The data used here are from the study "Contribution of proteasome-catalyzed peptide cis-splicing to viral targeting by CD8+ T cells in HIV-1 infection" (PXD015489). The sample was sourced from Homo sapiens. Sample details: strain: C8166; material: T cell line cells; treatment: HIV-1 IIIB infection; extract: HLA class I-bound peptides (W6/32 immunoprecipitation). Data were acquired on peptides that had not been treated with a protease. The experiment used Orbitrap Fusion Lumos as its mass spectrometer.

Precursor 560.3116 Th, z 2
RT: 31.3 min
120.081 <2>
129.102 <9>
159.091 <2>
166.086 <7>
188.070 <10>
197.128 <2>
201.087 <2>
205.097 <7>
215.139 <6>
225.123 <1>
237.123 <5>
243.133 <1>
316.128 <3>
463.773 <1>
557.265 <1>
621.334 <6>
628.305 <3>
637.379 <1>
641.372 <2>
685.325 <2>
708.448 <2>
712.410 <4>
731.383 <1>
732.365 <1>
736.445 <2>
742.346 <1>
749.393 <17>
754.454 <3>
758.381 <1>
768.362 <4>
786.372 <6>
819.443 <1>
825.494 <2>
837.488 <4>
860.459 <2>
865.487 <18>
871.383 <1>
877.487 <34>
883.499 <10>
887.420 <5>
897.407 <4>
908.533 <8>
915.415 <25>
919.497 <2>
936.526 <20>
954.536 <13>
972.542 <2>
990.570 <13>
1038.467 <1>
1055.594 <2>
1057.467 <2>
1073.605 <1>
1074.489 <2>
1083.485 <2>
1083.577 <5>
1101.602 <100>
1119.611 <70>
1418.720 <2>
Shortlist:
1. ELKQRVEAF (confidence 99%)
Theoretical neutral mass: 1118.6084 Da
Backbone bonds with an ion: 7 of 8
From protein: Centriole and centriolar satellite protein OFD1 (OFD1, O75665)
Protein positions: 302-310
Neutral mass: 1118.609 Da
Order not shown by the fragments: R5-V6
Ion assignments: 120.081 = immonium F, 166.086 = y1, 215.139 = a2, 225.123 = b2-H2O, 237.123 = y2, 243.133 = b2, 621.334 = y5, 637.379 = b5-H2O, 731.383 = y6-H2O, 732.365 = y6-NH3, 736.445 = b6-H2O, 749.393 = y6, 754.454 = b6, 860.459 = y7-NH3, 865.487 = b7-H2O, 877.487 = y7, 883.499 = b7, 936.526 = b8-H2O, 954.536 = b8, 990.570 = y8, 1119.611 = precursor